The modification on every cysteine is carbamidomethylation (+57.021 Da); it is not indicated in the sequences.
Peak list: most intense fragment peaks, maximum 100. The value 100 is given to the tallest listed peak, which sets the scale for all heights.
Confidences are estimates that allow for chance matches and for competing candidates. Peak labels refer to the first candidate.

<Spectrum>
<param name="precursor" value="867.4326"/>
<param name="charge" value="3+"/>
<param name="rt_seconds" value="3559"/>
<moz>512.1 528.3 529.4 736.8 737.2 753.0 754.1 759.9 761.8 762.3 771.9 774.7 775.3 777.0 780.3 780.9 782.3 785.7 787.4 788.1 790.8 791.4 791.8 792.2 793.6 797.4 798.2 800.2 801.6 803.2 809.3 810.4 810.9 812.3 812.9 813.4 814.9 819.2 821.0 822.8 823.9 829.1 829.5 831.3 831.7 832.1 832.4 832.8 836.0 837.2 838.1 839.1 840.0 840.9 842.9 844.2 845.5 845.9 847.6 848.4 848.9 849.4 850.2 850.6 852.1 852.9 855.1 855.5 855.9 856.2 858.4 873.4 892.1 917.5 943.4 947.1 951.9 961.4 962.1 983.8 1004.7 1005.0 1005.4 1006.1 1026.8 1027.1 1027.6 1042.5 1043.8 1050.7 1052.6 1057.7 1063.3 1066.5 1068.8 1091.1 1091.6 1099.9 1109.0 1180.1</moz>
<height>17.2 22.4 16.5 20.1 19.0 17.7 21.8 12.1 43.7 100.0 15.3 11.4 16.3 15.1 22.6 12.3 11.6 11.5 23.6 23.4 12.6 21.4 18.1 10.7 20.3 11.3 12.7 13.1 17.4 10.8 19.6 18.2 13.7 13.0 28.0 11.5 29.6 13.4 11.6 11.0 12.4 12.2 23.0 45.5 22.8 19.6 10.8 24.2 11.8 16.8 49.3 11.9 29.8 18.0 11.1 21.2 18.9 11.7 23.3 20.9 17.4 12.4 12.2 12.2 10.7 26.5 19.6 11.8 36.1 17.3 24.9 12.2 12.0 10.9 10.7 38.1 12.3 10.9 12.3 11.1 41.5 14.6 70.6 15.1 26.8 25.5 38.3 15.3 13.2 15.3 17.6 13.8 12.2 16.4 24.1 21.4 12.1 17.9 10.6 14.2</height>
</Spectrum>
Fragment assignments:
788.1,y7
736.8,y15^2
787.4,y16^2 +T
873.4,y18^2 +AT
947.1,y19^2 +F
1026.8,y20^2 +C
1091.1,y21^2 +Q
855.1,b7
838.1,y17^2 or b7-NH3
Possible identities:
1) GTNFQCFATTGDGSIVVGSLDGKIR (confidence 90%)
Elemental formula: C111H178N32O38S; Calculated mass: 2599.2701 Da; Intensity explained: 12%; Bond coverage: 7 of 24

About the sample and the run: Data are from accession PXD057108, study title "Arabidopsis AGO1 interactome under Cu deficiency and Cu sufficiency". Sampled organism(s): Arabidopsis thaliana. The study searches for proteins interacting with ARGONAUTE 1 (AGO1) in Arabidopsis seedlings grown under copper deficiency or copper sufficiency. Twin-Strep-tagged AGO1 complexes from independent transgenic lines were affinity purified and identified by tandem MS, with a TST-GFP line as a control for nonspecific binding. The sample: strain: Col-0; material: seedlings; time: 12 days growth; extract: Strep-Tactin affinity purification of TST-AGO1 complexes. Digestion was done with trypsin. Recorded with CID fragmentation (instrument: Orbitrap Fusion). Fragment masses are of low resolution, good to about 0.5 m/z.